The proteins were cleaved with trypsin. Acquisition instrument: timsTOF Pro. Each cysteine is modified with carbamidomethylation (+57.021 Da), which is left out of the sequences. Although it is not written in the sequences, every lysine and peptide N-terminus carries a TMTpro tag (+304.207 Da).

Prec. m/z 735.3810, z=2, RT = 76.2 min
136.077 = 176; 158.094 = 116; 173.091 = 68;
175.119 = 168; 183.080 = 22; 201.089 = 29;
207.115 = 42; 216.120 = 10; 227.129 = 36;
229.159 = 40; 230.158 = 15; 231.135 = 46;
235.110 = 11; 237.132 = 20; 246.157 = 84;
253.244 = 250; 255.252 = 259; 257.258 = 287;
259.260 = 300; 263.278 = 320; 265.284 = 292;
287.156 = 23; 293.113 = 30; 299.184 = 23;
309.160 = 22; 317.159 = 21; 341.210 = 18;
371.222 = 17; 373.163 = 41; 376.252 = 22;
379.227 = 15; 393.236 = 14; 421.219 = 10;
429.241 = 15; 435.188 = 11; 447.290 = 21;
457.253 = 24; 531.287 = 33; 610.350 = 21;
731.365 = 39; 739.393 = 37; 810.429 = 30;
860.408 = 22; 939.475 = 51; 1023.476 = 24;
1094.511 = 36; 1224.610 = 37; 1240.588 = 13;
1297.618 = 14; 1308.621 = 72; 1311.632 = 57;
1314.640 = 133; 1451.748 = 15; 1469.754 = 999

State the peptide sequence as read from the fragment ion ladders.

Since the precursor at m/z 735.3810 has charge 2+, its neutral mass is 1468.747 Da.

y-ion ladder, read starting at the C-terminus, from H2O plus a proton (19.018):
y1 175.119: +156.101 = R
y2 246.157: +71.038 = A
y(n) 531.287: +285.130 = tentatively E + R, or V + W, order unknown
y(n) 731.365: +200.078 = tentatively A + E, order unknown
y(n) 860.408: +129.043 = E
y(n) 1023.476: +163.068 = Y
y(n) 1094.511: +71.035 = A
Subtracting the last y ion from MH+: 375.24 = A with the terminal +304.21

Reading from the N-terminal end, the b series starts at a proton (1.007):
b1 376.252: +375.245 = A with the terminal +304.21
b2 447.290: +71.038 = A
b3 610.350: +163.060 = Y
b4 739.393: +129.043 = E
b5 810.429: +71.036 = A
b6 939.475: +129.046 = E
b(n) 1224.610: +285.135 = tentatively E + R, or V + W, order unknown
Delta (MH+ - H2O - last b): 227.13 = tentatively A + R, or L/I + N, or Q + V, order unknown

These singly charged ions give only part of the sequence: AAYEAE<gap 285.135>AR.

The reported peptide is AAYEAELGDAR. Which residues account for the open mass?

The gap of 285.135 is LGD, calculated 285.132.
The peptide's calculated mass is 1468.748 Da.

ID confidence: 0.99
Matched peaks: 136.077 imm. Y; 158.094 y1-NH3; 175.119 y1; 246.157 y2; 376.252 b1; 435.188 internal AYEA; 447.290 b2; 531.287 y5; 610.350 b3; 731.365 y7; 739.393 b4; 810.429 b5; 860.408 y8; 939.475 b6; 1023.476 y9; 1094.511 y10; 1224.610 b9; 1469.754 precursor